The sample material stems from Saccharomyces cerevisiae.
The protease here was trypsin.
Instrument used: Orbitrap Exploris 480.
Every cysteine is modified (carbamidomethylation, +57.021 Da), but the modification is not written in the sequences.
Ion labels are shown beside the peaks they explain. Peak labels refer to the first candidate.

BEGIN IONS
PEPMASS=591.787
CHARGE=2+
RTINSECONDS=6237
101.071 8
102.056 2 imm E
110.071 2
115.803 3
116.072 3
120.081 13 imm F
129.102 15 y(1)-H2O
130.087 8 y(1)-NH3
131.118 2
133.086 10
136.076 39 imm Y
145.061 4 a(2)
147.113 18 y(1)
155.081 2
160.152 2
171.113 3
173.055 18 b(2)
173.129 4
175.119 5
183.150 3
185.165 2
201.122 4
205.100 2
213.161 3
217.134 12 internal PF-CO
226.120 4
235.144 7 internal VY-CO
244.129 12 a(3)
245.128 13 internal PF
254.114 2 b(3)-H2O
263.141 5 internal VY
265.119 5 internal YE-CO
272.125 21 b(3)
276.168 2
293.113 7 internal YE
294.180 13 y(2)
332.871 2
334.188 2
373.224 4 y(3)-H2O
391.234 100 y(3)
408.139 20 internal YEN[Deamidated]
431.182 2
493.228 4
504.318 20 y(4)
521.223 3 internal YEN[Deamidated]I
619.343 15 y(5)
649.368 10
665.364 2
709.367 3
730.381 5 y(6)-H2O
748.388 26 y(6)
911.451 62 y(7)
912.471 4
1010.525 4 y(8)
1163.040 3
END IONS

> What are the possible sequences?
1. DGVYEN[Deamidated]IPFK | 99%

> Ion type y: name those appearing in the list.
y1, y2, y3, y4, y5, y6, y7 and y8.

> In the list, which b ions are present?
b2 and b3.

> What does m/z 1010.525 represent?
The ion observed at m/z 1010.525 is y(8). It represents the last 8 residues (VYENIPFK), charge 1+.

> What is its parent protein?
Cytochrome c oxidase subunit 8, mitochondrial (COX8, P04039), residues 32 to 41.